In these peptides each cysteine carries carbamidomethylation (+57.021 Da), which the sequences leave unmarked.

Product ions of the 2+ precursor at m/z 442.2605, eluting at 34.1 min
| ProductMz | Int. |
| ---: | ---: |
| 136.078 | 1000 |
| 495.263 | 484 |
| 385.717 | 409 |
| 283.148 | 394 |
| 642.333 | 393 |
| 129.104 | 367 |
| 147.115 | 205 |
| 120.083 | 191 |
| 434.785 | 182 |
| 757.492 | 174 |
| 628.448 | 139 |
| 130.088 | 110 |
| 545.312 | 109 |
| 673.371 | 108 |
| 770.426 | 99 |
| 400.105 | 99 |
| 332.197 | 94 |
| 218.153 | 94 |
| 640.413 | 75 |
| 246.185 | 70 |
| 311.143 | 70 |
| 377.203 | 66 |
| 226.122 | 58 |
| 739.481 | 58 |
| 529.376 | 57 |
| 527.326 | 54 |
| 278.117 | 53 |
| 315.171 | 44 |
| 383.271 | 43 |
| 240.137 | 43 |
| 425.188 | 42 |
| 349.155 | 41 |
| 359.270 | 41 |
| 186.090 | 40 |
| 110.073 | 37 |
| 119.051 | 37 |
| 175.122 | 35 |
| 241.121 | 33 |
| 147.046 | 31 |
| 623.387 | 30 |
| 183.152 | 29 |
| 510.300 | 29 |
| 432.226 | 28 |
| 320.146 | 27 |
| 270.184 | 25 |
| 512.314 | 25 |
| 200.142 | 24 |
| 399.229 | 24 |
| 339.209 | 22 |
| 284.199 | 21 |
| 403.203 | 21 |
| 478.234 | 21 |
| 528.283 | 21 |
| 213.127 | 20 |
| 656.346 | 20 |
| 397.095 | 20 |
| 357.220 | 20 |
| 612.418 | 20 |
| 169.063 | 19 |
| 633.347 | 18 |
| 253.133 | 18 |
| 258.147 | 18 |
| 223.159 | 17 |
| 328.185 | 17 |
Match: IPQLQER
Confidence: secure, 98%
Other contenders: none
Modifications: none; Molecular formula: C38H66N12O12; Explained intensity: 15%; Bonds covered: 5 of 6; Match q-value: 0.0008; Protein match: Toxic anion resistance protein (RAK27_13155, A0AAW9JS43); Neutral mass: 882.506 Da
Identified fragments: y(1) (175.12); a(2) (183.15); y(5)-H2O++ (328.19); b(3) (339.21); y(6)-NH3++ (377.20); y(6)++ (385.72); y(3) (432.23); y(4)-NH3 (528.28); y(4) (545.31); y(5)-NH3 (656.35); y(5) (673.37); y(6) (770.43)

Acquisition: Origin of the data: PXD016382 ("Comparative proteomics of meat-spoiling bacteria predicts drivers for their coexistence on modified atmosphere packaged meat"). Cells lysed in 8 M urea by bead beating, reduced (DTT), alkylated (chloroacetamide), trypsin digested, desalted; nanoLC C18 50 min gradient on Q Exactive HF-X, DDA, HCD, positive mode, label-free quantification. Recorded for this sample: material: bacterial cells; medium: meat simulation medium; time: exponential growth phase. Protein digestion was performed with trypsin. Recorded with HCD fragmentation (instrument: Q Exactive HF-X).